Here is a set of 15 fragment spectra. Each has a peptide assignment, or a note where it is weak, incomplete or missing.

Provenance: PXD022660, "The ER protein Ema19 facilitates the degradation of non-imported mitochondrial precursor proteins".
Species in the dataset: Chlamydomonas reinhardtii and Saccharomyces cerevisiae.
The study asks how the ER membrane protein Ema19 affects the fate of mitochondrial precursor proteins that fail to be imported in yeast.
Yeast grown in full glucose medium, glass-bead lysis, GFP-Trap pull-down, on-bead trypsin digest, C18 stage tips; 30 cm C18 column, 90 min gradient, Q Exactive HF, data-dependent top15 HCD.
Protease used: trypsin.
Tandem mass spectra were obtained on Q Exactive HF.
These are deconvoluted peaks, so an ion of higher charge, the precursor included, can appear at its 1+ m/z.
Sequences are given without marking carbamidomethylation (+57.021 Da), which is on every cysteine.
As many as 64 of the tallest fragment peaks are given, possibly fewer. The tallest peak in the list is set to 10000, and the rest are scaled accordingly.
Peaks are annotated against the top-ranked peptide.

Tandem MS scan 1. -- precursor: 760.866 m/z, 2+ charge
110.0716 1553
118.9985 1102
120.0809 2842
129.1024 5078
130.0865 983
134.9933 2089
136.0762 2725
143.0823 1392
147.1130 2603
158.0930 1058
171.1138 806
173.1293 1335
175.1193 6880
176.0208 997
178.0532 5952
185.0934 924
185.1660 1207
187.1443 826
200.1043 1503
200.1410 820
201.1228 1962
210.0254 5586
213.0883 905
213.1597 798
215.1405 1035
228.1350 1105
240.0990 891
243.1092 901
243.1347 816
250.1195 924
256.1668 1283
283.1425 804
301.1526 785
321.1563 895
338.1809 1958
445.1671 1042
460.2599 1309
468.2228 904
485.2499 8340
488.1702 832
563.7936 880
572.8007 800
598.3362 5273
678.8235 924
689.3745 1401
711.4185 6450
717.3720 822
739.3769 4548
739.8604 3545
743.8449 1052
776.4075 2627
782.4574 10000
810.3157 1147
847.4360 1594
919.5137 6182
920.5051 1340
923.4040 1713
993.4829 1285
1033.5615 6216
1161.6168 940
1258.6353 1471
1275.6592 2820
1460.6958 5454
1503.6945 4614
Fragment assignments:
175.1193: y1 +R
338.1809: y2 +Y
485.2499: y3 +F
598.3362: y4 +I
711.4185: y5 +L
782.4574: y6 +A
919.5137: y7 +H
460.2599: y7(2+)
1033.5615: y8 +N
1161.6168: y9 +Q
1275.6592: y10 +N
488.1702: b4
810.3157: b7 +NHA
923.4040: b8 +L
158.0930: y1-NH3
321.1563: y2-NH3
468.2228: y3-NH3
572.8007: y9-NH3(2+)
1258.6353: y10-NH3
243.1092: internal NQ
110.0716: imm H
120.0809: imm F
136.0762: imm Y
Sequence: (+43.01)-SDNQNHALIFYR
Confidence in the match: 90%
PTMs: carbamylation on the N-terminus | Theoretical neutral mass: 1519.7168 Da | Order taken from the database: S1-D2

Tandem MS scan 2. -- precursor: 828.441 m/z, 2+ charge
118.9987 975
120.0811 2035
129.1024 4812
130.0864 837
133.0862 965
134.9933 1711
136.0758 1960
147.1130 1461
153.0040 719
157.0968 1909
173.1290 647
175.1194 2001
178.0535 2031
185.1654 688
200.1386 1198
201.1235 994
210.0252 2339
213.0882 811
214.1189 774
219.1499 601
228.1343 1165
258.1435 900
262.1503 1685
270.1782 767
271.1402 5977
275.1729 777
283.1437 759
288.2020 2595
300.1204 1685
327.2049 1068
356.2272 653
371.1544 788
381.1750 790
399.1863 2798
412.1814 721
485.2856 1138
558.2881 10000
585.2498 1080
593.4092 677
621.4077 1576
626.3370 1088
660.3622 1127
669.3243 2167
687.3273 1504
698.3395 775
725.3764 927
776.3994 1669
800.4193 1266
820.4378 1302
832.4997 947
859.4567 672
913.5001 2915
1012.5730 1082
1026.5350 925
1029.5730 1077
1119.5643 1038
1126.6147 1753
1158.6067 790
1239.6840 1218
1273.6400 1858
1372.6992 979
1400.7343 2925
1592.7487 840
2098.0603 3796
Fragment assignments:
147.1130: y1 +K
275.1729: y2 +Q
558.2881: y5 +PGE
687.3273: y6 +E
800.4193: y7 +I
913.5001: y8 +I
1012.5730: y9 +V
1126.6147: y10 +N
1239.6840: y11 +I
129.1024: y1-H2O
130.0864: y1-NH3
258.1435: y2-NH3
669.3243: y6-H2O
213.0882: b2-H2O
300.1204: b3-H2O
399.1863: b4-H2O
725.3764: b7-H2O
327.2049: internal VIN
412.1814: internal PGEQ
Sequence: ETSVINVIIEPGEQK
Confidence in the match: 90%
PTMs: none | Theoretical neutral mass: 1654.8778 Da | Protein match: 2-hydroxyacyl-CoA lyase (PXP1, P39994) | Order taken from the database: E1-V4, P11-E13

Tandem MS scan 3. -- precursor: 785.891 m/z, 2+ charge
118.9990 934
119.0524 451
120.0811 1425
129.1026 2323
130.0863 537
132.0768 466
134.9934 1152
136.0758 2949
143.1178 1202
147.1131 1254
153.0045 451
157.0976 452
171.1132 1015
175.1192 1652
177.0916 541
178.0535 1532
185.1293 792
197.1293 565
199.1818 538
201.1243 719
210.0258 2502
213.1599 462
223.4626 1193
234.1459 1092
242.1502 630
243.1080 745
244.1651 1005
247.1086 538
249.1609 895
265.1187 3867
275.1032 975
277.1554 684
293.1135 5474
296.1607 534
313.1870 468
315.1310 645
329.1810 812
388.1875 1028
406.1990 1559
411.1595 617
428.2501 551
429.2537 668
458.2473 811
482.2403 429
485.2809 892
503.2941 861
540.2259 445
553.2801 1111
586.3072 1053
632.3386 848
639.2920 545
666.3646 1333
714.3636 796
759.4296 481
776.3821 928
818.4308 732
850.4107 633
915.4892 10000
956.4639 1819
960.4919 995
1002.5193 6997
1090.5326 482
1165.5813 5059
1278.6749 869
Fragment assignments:
175.1192: y1 +R
503.2941: y5
632.3386: y6 +E
818.4308: y8 +SV
915.4892: y9 +P
458.2473: y9(2+)
1002.5193: y10 +S
1165.5813: y11 +Y
1278.6749: y12 +L
293.1135: b2 +EY
406.1990: b3 +L
485.2809: y5-H2O
275.1032: b2-H2O
388.1875: b3-H2O
265.1187: a2
143.1178: internal GL-CO
171.1132: internal GL
242.1502: internal AGL
249.1609: internal YL-CO
277.1554: internal YL
329.1810: internal SAGL
136.0758: imm Y
Sequence: EYLYSPSVESAGLR
Confidence in the match: 99%
PTMs: none | Theoretical neutral mass: 1569.7675 Da | Protein match: Transaminated amino acid decarboxylase (ARO10, Q06408) | Order taken from the database: E1-Y2, S7-V8, S10-L13

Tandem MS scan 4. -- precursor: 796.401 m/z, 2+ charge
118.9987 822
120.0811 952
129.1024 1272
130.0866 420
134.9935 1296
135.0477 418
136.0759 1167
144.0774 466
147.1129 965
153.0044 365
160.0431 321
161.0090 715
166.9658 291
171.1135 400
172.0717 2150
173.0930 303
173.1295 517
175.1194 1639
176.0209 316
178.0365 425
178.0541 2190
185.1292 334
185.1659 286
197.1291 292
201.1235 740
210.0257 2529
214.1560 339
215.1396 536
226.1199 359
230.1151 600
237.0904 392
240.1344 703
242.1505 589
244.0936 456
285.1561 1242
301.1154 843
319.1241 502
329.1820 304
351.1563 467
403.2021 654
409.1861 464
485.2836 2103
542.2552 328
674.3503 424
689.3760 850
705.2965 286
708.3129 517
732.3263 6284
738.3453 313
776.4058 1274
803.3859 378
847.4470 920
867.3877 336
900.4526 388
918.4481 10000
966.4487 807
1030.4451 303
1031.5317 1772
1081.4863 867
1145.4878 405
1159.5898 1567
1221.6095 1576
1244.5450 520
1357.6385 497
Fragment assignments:
175.1194: y1 +R
708.3129: y6
918.4481: y8 +PL
1031.5317: y9 +L
1159.5898: y10 +Q
319.1241: b4
803.3859: y7-H2O
301.1154: b4-H2O
542.2552: b6-H2O
329.1820: internal SIQ
Sequence: SSGSIQLPLSNNMSR selected as M+1
Confidence in the match: 90%
PTMs: none | Theoretical neutral mass: 1589.7832 Da | Protein match: Uncharacterized protein YEL043W (YEL043W, P32618) | Order taken from the database: S1-S4, P8-L9, S10-S14

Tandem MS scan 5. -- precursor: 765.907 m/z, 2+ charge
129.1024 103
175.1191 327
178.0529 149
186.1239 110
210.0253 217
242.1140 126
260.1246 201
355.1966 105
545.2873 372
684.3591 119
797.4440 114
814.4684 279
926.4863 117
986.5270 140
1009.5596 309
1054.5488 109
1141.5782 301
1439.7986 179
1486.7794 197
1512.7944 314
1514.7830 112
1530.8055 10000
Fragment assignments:
175.1191: y1 +R
545.2873: y4 +PIC
814.4684: y6 +IR
260.1246: b3 +SAT
986.5270: b9
684.3591: y5-NH3
797.4440: y6-NH3
926.4863: y7-NH3
1054.5488: y8-NH3
1141.5782: y9-NH3
242.1140: b3-H2O
355.1966: b4-H2O
1530.8055: parent
Sequence: SATLSQEIRPICR
Confidence in the match: 90%
PTMs: only the fixed ones | Theoretical neutral mass: 1529.7984 Da | Protein match: ATP-dependent RNA helicase SUB2 (SUB2, Q07478) | Order taken from the database: S1-T3, L4-E7, I8-R9, P10-C12

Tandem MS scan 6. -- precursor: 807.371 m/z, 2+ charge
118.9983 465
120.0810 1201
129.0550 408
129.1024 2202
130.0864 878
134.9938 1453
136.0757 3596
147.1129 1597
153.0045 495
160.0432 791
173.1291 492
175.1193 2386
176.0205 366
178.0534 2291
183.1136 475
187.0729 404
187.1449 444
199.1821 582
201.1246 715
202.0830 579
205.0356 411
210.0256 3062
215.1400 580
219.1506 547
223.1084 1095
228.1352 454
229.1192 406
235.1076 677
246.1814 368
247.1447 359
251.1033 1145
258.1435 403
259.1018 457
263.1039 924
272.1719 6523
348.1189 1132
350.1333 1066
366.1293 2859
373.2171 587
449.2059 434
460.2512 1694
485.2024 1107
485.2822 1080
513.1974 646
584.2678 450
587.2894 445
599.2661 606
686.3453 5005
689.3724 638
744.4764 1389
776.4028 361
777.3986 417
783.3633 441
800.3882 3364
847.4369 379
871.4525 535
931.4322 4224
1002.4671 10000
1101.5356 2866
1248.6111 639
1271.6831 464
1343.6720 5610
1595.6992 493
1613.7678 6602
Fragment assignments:
175.1193: y1 +R
373.2171: y3 +PT
460.2512: y4 +S
686.3453: y6 +PE
800.3882: y7 +N
931.4322: y8 +M
1002.4671: y9 +A
1101.5356: y10 +V
1248.6111: y11 +F
251.1033: b2 +YS
366.1293: b3 +D
513.1974: b4 +F
783.3633: y7-NH3
348.1189: b3-H2O
223.1084: a2
485.2024: a4
219.1506: internal FV-CO
235.1076: internal DF-CO
247.1447: internal FV
263.1039: internal DF
350.1333: internal SDF
449.2059: internal SDFV
120.0810: imm F
136.0757: imm Y
Sequence: YSDFVAMNPESPTR
Confidence in the match: 90%
PTMs: none | Theoretical neutral mass: 1612.7192 Da | Protein match: Clustered mitochondria protein 1 (CLU1, Q03690) | Order taken from the database: Y1-S2, P9-E10, P12-T13

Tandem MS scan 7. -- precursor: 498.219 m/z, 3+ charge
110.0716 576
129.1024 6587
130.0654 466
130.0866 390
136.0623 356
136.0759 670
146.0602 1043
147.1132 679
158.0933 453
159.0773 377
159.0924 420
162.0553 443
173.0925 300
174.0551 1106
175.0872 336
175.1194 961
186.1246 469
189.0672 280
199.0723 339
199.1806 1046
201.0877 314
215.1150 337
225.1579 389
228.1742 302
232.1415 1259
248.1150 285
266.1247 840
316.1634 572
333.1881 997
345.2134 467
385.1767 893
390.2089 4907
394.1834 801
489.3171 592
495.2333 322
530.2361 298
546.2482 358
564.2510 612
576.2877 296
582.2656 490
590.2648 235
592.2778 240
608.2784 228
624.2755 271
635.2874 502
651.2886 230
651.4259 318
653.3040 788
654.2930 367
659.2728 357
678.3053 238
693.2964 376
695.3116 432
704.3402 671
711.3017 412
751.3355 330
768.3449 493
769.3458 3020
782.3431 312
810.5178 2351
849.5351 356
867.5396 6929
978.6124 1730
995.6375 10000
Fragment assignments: none
Sequence: not identified

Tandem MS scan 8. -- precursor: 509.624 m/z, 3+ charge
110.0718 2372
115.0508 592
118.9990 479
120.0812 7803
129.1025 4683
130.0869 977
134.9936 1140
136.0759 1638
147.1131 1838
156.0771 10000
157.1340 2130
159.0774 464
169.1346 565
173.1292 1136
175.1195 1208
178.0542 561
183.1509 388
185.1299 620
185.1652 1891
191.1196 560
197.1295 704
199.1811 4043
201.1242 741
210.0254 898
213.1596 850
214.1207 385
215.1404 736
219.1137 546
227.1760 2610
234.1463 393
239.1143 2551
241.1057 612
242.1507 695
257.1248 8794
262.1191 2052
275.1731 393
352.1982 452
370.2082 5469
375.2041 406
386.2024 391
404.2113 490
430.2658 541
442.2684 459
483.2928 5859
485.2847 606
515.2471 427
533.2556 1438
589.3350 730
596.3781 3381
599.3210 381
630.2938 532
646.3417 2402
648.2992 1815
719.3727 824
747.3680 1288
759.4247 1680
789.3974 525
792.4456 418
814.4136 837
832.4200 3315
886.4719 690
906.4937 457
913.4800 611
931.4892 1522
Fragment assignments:
156.0771: y1 +H
257.1248: y2 +T
370.2082: y3 +I
483.2928: y4 +I
242.1507: y4(2+)
596.3781: y5 +I
185.1299: b2 +AL
442.2684: b4 +KE
589.3350: b5 +F
832.4200: b8 +EGG
931.4892: b9 +V
239.1143: y2-H2O
352.1982: y3-H2O
814.4136: b8-H2O
913.4800: b9-H2O
157.1340: a2
115.0508: internal GG
185.1652: internal VI-CO
197.1295: internal IT-H2O
199.1811: internal II-CO
213.1596: internal VI
214.1207: internal GGV
215.1404: internal IT
227.1760: internal II
110.0718: imm H
120.0812: imm F
Sequence: ALKEFEGGVIIITH
Confidence in the match: 99%
PTMs: none | Theoretical neutral mass: 1525.8504 Da | Protein match: Elongation factor 3A (YEF3, P16521) | Order taken from the database: A1-L2, K3-E4, E6-G8

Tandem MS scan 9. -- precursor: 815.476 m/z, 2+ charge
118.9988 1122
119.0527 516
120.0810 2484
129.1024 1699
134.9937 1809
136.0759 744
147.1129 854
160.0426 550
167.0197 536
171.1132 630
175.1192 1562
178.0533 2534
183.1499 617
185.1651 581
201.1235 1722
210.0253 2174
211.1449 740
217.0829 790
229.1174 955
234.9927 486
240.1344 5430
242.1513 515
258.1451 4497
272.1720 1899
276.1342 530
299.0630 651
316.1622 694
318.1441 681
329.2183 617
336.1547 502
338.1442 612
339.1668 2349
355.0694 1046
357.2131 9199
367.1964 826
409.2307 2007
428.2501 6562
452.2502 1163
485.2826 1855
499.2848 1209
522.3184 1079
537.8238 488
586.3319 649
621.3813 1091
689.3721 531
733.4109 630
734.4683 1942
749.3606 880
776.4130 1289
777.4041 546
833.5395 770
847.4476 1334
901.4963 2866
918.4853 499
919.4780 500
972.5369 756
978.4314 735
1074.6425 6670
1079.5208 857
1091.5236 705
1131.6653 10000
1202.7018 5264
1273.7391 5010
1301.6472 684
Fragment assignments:
175.1192: y1 +R
272.1720: y2 +P
409.2307: y3 +H
522.3184: y4 +I
621.3813: y5 +V
734.4683: y6 +L
833.5395: y7 +V
1074.6425: y10 +PGS
537.8238: y10(2+)
1131.6653: y11 +G
1202.7018: y12 +A
1273.7391: y13 +A
258.1451: b2 +(+43.01)-TI
357.2131: b3 +V
428.2501: b4 +A
499.2848: b5 +A
240.1344: b2-H2O
329.2183: a3
171.1132: internal VA
242.1513: internal VAA
Sequence: (+43.01)-TIVAAGPGSVLVIHPR
Confidence in the match: 90%
PTMs: carbamylation on the N-terminus | Theoretical neutral mass: 1628.9362 Da | Protein match: Coatomer subunit alpha (COP1, P53622) | Order taken from the database: T1-I2, P7-S9

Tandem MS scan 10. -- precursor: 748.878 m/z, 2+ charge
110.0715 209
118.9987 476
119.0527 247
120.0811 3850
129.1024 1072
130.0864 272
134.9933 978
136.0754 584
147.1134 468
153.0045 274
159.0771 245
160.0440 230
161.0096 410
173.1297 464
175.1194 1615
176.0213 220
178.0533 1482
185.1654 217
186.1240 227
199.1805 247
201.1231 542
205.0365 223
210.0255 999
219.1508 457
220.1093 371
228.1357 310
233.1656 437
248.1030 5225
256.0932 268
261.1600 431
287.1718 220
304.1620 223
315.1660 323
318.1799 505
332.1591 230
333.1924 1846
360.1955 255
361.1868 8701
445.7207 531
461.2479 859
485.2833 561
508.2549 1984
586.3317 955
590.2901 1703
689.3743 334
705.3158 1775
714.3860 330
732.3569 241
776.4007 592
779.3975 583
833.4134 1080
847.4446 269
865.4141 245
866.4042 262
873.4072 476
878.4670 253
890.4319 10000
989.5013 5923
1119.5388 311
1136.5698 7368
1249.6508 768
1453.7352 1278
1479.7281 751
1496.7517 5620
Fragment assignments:
175.1194: y1 +R
360.1955: y3 +GQ
461.2479: y4 +T
590.2901: y5 +E
705.3158: y6 +D
833.4134: y7 +K
890.4319: y8 +G
445.7207: y8(2+)
989.5013: y9 +V
1136.5698: y10 +F
1249.6508: y11 +I
248.1030: b2 +(+43.01)-GF
361.1868: b3 +I
508.2549: b4 +F
873.4072: y8-NH3
1119.5388: b10-H2O
220.1093: a2
333.1924: a3
1496.7517: parent
159.0771: internal TG
186.1240: internal GK
233.1656: internal FI-CO
261.1600: internal FI
120.0811: imm F
Sequence: (+43.01)-GFIFVGKDETGQR
Confidence in the match: 85%
PTMs: carbamylation on the N-terminus | Theoretical neutral mass: 1495.7419 Da | Protein match: CTP synthase 2 (URA8, P38627) | Order taken from the database: G1-F2, G11-Q12

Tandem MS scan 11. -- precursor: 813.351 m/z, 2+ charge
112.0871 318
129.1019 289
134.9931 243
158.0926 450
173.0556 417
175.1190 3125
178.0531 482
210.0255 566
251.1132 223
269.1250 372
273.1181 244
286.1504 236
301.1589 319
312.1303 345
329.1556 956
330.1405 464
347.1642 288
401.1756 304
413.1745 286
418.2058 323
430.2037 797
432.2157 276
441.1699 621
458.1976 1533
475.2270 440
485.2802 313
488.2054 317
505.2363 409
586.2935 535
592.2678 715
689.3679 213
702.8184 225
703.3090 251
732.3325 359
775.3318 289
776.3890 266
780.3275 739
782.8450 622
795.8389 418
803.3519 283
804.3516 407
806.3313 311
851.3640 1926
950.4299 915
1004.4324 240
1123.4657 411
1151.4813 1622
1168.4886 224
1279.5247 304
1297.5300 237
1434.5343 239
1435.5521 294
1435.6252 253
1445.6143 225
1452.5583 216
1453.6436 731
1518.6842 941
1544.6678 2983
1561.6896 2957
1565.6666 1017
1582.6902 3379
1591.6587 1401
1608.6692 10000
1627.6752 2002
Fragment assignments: none
Sequence: not identified

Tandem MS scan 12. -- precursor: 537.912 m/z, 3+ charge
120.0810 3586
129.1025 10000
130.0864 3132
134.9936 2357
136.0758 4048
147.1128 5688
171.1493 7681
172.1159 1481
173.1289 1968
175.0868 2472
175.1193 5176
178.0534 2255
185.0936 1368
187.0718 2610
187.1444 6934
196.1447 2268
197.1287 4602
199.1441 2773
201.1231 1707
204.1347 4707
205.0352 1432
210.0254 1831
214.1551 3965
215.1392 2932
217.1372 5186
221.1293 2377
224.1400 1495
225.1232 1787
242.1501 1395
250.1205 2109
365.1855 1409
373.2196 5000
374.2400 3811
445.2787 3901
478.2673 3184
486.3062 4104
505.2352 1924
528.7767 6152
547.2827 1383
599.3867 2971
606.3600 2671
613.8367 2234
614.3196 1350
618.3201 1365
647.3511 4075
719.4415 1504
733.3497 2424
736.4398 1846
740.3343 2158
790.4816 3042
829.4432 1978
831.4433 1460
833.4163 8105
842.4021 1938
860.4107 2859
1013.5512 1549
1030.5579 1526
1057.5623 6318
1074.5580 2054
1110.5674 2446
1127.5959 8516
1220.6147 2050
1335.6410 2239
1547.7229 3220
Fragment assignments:
147.1128: y1 +K
365.1855: y2 +W(+31.99)
478.2673: y3 +I
606.3600: y4 +K
719.4415: y5 +L
790.4816: y6 +A
1220.6147: y10
1335.6410: y11 +D
129.1025: y1-H2O
130.0864: y1-NH3
1030.5579: y8-H2O
Sequence: M(+15.99)EDGDEEALKIW(+31.99)K
Confidence in the match: 40%

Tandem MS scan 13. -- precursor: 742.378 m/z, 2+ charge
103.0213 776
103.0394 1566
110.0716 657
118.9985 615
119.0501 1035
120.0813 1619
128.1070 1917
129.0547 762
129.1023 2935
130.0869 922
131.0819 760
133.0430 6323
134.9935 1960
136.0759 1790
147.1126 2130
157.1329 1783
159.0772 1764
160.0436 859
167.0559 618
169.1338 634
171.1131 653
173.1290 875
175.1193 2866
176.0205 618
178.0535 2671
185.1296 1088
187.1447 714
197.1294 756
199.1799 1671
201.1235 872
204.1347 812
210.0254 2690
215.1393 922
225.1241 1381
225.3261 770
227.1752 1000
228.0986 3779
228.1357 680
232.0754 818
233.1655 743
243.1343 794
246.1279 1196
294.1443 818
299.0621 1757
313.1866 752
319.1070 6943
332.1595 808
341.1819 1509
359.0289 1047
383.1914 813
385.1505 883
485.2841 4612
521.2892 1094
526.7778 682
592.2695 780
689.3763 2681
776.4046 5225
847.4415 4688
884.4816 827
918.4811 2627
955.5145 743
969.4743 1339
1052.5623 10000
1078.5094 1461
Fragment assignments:
147.1126: y1 +K
521.2892: y5
884.4816: y8 +YTV
955.5145: y9 +A
1052.5623: y10 +P
526.7778: y10(2+)
159.0772: b2 +SA
319.1070: b3 +C
129.1023: y1-H2O
130.0869: y1-NH3
131.0819: a2
332.1595: internal PAY
133.0430: imm C(cam)
136.0759: imm Y
Sequence: SACLPAYTVTSVSK
Confidence in the match: 99%
PTMs: only the fixed ones | Theoretical neutral mass: 1482.7388 Da | Protein match: Serine palmitoyltransferase 1 (LCB1, P25045) | Order taken from the database: S1-A2, Y7-V9, T10-S13

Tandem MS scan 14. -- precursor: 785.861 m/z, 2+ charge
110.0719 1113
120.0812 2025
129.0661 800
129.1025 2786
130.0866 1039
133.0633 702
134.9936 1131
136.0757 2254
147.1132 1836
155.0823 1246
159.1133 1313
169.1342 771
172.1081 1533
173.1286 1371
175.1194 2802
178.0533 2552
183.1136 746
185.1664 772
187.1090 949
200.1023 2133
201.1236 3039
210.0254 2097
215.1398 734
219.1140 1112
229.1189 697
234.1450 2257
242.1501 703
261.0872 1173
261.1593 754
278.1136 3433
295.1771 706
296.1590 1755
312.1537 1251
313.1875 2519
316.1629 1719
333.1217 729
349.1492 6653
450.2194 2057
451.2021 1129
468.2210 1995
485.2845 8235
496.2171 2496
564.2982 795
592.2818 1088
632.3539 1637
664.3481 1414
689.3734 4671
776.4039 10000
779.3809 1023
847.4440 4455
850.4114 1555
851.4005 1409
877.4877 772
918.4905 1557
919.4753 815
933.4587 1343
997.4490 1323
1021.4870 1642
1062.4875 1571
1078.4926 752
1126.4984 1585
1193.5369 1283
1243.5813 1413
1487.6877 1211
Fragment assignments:
147.1132: y1 +K
234.1450: y2 +S
450.2194: y4 +TD
664.3481: y6 +TL
779.3809: y7 +D
850.4114: y8 +A
997.4490: y9 +M(+15.99)
1126.4984: y10 +E
200.1023: b2 +QA
313.1875: b3 +L
129.1025: y1-H2O
130.0866: y1-NH3
933.4587: y9-CH4SO
1193.5369: y11-CH4SO
295.1771: b3-H2O
296.1590: b3-NH3
172.1081: a2
Sequence: QALMEM(+15.99)ADTLTDSK selected as M+1
Confidence in the match: 99%
PTMs: oxidation on M6 | Theoretical neutral mass: 1568.7062 Da | Protein match: CCR4-Not complex 3'-5'-exoribonuclease subunit Ccr4 (CCR4, P31384) | Order taken from the database: Q1-A2, T9-L10, T11-D12

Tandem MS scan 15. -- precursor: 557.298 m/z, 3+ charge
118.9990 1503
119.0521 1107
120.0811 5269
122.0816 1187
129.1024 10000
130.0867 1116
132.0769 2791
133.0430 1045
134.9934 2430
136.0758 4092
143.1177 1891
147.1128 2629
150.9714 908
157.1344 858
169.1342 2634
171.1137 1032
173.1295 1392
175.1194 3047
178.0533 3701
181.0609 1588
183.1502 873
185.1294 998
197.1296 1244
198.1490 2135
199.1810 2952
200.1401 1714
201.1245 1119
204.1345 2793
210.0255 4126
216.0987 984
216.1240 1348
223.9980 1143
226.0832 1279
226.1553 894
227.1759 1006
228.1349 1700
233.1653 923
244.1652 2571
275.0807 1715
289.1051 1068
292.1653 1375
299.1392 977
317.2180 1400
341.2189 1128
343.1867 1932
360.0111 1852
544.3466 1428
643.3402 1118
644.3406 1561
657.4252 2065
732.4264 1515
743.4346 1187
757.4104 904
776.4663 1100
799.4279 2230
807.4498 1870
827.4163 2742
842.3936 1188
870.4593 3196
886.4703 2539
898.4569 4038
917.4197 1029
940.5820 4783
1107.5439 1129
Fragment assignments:
147.1128: y1 +K
204.1345: y2 +G
317.2180: y3 +I
544.3466: y5 +NL
657.4252: y6 +L
940.5820: y9 +PSV
275.0807: b2 +NC
129.1024: y1-H2O
130.0867: y1-NH3
133.0430: imm C(cam)
136.0758: imm Y
Sequence: NCYYKPSVLNLIGK selected as M+1
Confidence in the match: 99%
PTMs: only the fixed ones | Theoretical neutral mass: 1667.8705 Da | Protein match: Tricalbin-2 (TCB2, P48231) | Order taken from the database: N1-C2, Y3-K5, P6-V8, N10-L11